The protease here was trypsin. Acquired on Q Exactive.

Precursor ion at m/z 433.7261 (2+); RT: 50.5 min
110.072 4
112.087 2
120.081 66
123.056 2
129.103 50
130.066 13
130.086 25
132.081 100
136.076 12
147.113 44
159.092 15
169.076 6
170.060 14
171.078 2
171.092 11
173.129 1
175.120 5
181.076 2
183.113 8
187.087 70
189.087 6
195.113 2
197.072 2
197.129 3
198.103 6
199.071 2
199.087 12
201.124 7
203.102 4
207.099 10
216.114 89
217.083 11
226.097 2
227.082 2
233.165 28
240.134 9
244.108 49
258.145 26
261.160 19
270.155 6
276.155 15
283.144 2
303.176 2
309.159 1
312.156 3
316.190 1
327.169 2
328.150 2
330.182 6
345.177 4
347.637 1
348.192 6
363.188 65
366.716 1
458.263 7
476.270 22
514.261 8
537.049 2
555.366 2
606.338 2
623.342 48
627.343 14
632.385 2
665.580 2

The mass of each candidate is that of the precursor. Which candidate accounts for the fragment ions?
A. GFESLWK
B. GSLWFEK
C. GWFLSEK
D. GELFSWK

C
Matching b and y ions: 1 for A, 3 for B, 6 for C and 1 for D.

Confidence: almost certain
Fragment ions: [(147.113, "y1"), (276.155, "y2"), (363.188, "y3"), (476.270, "y4"), (623.342, "y5"), (244.108, "b2"), (129.103, "y1-H2O"), (130.086, "y1-NH3"), (258.145, "y2-H2O"), (345.177, "y3-H2O"), (458.263, "y4-H2O"), (226.097, "b2-H2O"), (216.114, "a2"), (173.129, "int LS-CO"), (183.113, "int LS-H2O"), (189.087, "int SE-CO"), (199.071, "int SE-H2O"), (201.124, "int LS"), (217.083, "int SE"), (233.165, "int FL-CO"), (261.160, "int FL"), (330.182, "int FLS-H2O"), (348.192, "int FLS"), (120.081, "imm. F"), (159.092, "imm. W")]